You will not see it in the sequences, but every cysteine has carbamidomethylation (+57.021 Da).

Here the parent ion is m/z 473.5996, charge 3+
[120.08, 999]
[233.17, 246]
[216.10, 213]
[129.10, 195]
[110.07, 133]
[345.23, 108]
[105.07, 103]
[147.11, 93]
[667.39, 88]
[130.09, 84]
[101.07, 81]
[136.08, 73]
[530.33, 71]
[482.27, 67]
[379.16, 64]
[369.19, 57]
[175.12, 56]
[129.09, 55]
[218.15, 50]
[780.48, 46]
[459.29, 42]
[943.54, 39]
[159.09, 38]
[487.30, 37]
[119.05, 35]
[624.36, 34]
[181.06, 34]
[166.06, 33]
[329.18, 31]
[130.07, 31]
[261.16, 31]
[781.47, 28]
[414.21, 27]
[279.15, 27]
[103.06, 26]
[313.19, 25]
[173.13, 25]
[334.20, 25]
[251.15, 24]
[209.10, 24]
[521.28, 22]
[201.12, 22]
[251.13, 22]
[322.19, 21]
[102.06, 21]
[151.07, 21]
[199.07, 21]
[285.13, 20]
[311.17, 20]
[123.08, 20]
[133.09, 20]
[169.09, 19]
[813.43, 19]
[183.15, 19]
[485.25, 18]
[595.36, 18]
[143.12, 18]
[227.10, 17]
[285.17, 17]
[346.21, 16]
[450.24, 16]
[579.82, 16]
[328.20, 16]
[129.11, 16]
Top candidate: FLSQYLHALQAK
Assignment confidence: 0.99
Matched intensity: 72% | Bond coverage: 9 of 11 | Protein: Uncharacterized protein (NITMOv2_2530, A0A0K2GDC5) | Measured neutral mass: 1417.777 Da | Residues whose order the peaks leave open: F1-L2, S3-Q4
Explained peaks: {"120.08": "imm F", "233.17": "a2", "216.10": "int SQ", "129.10": "y1-H2O", "110.07": "imm H", "147.11": "y1", "667.39": "y6", "130.09": "y1-NH3", "101.07": "imm Q", "136.08": "imm Y", "530.33": "y5", "379.16": "int SQY", "218.15": "y2", "780.48": "y7", "459.29": "y4", "943.54": "y8", "329.18": "y3-NH3", "261.16": "b2", "414.21": "int YLH", "313.19": "int ALQ", "334.20": "y6²⁺", "251.15": "int LH", "209.10": "int HA", "201.12": "y2-NH3", "322.19": "int LHA", "485.25": "int YLHA", "346.21": "y3", "450.24": "int HALQ", "579.82": "y10²⁺", "328.20": "y3-H2O"}
Probable co-eluting peptide: RPDLLQAEQTLHAAVAR (4+), giving y1 175.12, y3 345.23, b3 369.19, b4 482.27, y5 487.30, b5 595.36, y6 624.36

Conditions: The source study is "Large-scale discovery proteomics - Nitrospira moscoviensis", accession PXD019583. Material from Nitrospira moscoviensis was analysed. Sample conditions: strain: M-1; genome: NZ_CP011801.1; material: cells; medium: NOB mineral salts medium with nitrite; setting: membrane bioreactor, steady state; extract: membrane protein fraction (DDM solubilised). The proteins were cleaved with trypsin. The experiment used Q Exactive as its mass spectrometer.